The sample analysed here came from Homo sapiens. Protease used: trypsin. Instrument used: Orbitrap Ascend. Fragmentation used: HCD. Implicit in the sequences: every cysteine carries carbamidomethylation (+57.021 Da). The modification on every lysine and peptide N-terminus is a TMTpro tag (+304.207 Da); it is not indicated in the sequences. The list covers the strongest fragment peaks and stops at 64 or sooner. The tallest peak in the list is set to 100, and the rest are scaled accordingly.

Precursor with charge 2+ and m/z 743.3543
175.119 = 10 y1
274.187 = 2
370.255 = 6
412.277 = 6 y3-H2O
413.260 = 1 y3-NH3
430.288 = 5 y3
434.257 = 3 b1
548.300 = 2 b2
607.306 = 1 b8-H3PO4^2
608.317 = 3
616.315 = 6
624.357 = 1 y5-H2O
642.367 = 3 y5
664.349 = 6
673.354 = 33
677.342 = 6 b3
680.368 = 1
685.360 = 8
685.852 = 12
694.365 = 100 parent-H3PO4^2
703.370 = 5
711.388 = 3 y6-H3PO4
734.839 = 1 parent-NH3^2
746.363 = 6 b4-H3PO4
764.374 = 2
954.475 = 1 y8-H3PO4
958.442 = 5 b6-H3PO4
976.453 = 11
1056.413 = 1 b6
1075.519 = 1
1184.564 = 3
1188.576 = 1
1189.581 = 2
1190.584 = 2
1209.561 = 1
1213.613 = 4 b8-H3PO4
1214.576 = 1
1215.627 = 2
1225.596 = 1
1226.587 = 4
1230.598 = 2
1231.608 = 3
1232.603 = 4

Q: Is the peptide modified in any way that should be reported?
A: Yes. On the peptide: phosphorylation on S4.

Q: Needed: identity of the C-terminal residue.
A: Arginine, i.e. R.

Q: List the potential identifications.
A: ENES[Phospho]PDVRR
Match confidence: almost certain

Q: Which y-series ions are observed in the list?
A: y1, y3 and y5.